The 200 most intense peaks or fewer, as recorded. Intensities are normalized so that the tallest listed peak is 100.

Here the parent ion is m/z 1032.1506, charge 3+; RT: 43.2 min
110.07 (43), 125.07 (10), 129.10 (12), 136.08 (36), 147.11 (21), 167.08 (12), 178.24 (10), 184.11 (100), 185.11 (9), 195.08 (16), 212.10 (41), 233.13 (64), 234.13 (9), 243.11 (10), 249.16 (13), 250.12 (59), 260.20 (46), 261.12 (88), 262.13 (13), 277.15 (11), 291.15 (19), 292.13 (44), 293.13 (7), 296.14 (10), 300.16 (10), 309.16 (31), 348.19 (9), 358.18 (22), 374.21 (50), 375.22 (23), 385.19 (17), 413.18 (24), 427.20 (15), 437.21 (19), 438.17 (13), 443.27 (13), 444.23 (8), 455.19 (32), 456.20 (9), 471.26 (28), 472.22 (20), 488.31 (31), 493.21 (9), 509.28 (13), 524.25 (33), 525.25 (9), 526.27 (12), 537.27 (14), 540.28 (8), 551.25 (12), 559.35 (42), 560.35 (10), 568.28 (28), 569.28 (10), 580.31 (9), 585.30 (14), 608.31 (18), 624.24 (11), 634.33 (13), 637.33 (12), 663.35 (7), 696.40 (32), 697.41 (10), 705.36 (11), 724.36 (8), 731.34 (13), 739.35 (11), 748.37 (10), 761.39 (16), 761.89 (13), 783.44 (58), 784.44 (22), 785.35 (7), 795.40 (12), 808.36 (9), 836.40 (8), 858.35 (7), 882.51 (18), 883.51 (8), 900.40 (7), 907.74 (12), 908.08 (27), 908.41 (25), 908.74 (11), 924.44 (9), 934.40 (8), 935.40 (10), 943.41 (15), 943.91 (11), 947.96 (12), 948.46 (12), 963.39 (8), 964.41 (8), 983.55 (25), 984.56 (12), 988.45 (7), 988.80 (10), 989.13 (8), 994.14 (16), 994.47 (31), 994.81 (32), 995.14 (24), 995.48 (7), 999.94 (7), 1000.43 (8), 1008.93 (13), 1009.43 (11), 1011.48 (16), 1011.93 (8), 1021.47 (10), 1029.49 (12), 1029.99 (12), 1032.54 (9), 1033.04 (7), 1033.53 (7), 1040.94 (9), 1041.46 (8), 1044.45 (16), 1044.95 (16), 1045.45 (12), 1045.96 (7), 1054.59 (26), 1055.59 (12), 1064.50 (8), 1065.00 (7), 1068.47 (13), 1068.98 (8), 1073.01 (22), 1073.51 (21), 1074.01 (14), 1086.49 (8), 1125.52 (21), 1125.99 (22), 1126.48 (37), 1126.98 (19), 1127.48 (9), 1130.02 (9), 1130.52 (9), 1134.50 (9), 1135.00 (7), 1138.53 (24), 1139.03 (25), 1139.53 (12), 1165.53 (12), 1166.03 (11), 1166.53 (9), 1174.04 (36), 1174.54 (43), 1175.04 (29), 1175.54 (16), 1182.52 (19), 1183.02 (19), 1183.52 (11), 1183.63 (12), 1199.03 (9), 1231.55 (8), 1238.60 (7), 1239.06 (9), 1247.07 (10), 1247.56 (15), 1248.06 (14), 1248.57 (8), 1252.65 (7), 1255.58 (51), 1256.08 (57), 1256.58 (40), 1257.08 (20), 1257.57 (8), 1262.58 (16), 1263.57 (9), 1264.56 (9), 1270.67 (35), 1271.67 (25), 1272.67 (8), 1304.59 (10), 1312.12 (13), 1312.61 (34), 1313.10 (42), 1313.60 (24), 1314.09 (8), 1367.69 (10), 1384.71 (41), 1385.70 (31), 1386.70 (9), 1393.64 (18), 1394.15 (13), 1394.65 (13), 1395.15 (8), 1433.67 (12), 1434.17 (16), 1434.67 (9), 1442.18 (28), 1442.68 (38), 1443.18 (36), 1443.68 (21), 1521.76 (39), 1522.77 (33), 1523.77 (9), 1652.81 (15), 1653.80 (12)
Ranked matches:
  NPPYLYAMSYNQMHNSEATVSHALDIK (prob. 99%)
Mods: none
Chemical formula: C136H204N36O43S2
Error: -0.8 ppm
Explained intensity: 71%
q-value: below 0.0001
Order not shown by the fragments: N11-Q12
Peak labels: y1 at 147.11 | y2 at 260.20 | y3 at 375.22 | y4 at 488.31 | y5 at 559.35 | y6 at 696.40 | y7 at 783.44 | y8 at 882.51 | y9 at 983.55 | y10 at 1054.59 | y11 at 1183.63 | y12 at 1270.67 | y13 at 1384.71 | y14 at 1521.76 | y14^2+ at 761.39 | y15 at 1652.81 | y17^2+ at 947.96 | y18^2+ at 1029.49 | y19^2+ at 1073.01 | y20^2+ at 1138.53 | y21^2+ at 1174.04 | y22^2+ at 1255.58 | y23^2+ at 1312.12 | y24^2+ at 1393.64 | y25^2+ at 1442.18 | y26^3+ at 994.14 | b2 at 212.10 | b3 at 309.16 | b4 at 472.22 | b5 at 585.30 | b6 at 748.37 | y1-H2O at 129.10 | y12-H2O at 1252.65 | y13-NH3 at 1367.69 | y19-NH3^2+ at 1064.50 | y20-NH3^2+ at 1130.02 | y21-NH3^2+ at 1165.53 | y22-NH3^2+ at 1247.07 | y25-NH3^2+ at 1433.67 | b2-NH3 at 195.08 | b3-H2O at 291.15 | b3-NH3 at 292.13 | b4-NH3 at 455.19 | b5-NH3 at 568.28 | b6-NH3 at 731.34 | b10-H2O at 1182.52 | b17-H2O^2+ at 1011.93 | a2 at 184.11 | a4 at 444.23 | PY-CO internal at 233.13 | NQ internal at 243.11 | YL-CO internal at 249.16 | PY internal at 261.12 | YL internal at 277.15 | SHA internal at 296.14 | ALD internal at 300.16 | LYA internal at 348.19 | PPY internal at 358.18 | PYL internal at 374.21 | HALD internal at 437.21 | PPYL internal at 471.26 | SYNQ internal at 493.21 | PYLY internal at 537.27 | PYLYA internal at 608.31 | PPYLY internal at 634.33 | PPYLYA internal at 705.36 | PYLYAM internal at 739.35 | immonium H at 110.07 | immonium Y at 136.08 | a2 isotope at 185.11 | PY-CO internal isotope at 234.13 | PY internal isotope at 262.13 | b3-NH3 isotope at 293.13 | b4-NH3 isotope at 456.20 | y5 isotope at 560.35 | b5-NH3 isotope at 569.28 | y6 isotope at 697.41 | y14^2+ isotope at 761.89 | y7 isotope at 784.44 | y8 isotope at 883.51 | y17^2+ isotope at 948.46 | y9 isotope at 984.56 | y26^3+ isotope at 994.47 | y26^3+ 2nd isotope at 994.81 | y26^3+ 3rd isotope at 995.14 | y18^2+ isotope at 1029.99 | y10 isotope at 1055.59 | y19-NH3^2+ isotope at 1065.00 | y19^2+ isotope at 1073.51 | y19^2+ 2nd isotope at 1074.01 | y20-NH3^2+ isotope at 1130.52 | y20^2+ isotope at 1139.03 | y20^2+ 2nd isotope at 1139.53 | y21-NH3^2+ isotope at 1166.03 | y21-NH3^2+ 2nd isotope at 1166.53 | y21^2+ isotope at 1174.54 | y21^2+ 2nd isotope at 1175.04 | y21^2+ 3rd isotope at 1175.54 | b10-H2O isotope at 1183.52 | y22-NH3^2+ isotope at 1247.56 | y22-NH3^2+ 2nd isotope at 1248.06 | y22-NH3^2+ 3rd isotope at 1248.57 | y22^2+ isotope at 1256.08 | y22^2+ 2nd isotope at 1256.58 | y22^2+ 3rd isotope at 1257.08 | y12 isotope at 1271.67 | y12 2nd isotope at 1272.67 | y13 isotope at 1385.70 | y13 2nd isotope at 1386.70 | y24^2+ isotope at 1394.15 | y24^2+ 2nd isotope at 1394.65 | y24^2+ 3rd isotope at 1395.15 | y25-NH3^2+ isotope at 1434.17 | y25-NH3^2+ 2nd isotope at 1434.67 | y25^2+ isotope at 1442.68 | y25^2+ 2nd isotope at 1443.18 | y25^2+ 3rd isotope at 1443.68 | y14 isotope at 1522.77 | y14 2nd isotope at 1523.77 | y15 isotope at 1653.80

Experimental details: The analysed material came from Prevotella intermedia ATCC 25611 = DSM 20706. Sample details: strain: ATCC 25611; medium: brain-heart infusion and tryptic soy broth with hemin, vitamin K and cysteine; time: 24 h growth. The peptides result from digestion with trypsin. The mass spectrometer was Orbitrap Fusion Lumos.